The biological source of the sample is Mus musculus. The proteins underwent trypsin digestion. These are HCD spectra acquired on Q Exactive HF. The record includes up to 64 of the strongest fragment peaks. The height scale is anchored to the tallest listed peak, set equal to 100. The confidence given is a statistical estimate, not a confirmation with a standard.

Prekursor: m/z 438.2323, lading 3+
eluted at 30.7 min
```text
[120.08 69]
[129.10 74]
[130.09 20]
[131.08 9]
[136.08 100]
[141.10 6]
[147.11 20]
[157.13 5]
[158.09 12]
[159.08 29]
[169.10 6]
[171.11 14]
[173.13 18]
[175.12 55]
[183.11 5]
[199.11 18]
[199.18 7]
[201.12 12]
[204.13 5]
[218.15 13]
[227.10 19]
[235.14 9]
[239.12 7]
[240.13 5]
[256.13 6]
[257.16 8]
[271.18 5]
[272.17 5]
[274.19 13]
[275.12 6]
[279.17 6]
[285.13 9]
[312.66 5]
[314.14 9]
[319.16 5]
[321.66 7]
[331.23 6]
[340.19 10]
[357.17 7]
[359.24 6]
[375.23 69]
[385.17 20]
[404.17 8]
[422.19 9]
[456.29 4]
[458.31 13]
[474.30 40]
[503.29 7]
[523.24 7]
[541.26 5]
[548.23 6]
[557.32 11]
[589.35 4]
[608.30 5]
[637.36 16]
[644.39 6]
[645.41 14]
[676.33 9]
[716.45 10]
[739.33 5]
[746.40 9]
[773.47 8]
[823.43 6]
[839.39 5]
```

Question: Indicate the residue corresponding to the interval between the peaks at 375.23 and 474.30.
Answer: Observed difference: 99.07. Matching residue: valine (V). Residue mass: 99.07.

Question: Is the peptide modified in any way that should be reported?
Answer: No.

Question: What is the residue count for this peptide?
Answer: It contains 11 residues.

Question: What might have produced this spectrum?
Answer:
- YKPTGEYVTVR [very strong]

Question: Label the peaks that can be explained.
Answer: y1 at 175.12, y2 at 274.19, y3 at 375.23, y4 at 474.30, y5 at 637.36, y7 at 823.43, b6 at 676.33, b7 at 839.39, y1-NH3 at 158.09, y2-NH3 at 257.16, y4-H2O at 456.29, int PTG at 256.13, int PTGE at 385.17, int PTGEY at 548.23, immonium Y at 136.08

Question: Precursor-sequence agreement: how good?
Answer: Theoretical m/z 438.2347; mass error -5.5 ppm.

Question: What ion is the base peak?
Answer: The signal at m/z 136.08 corresponds to immonium Y, namely the immonium ion of tyrosine.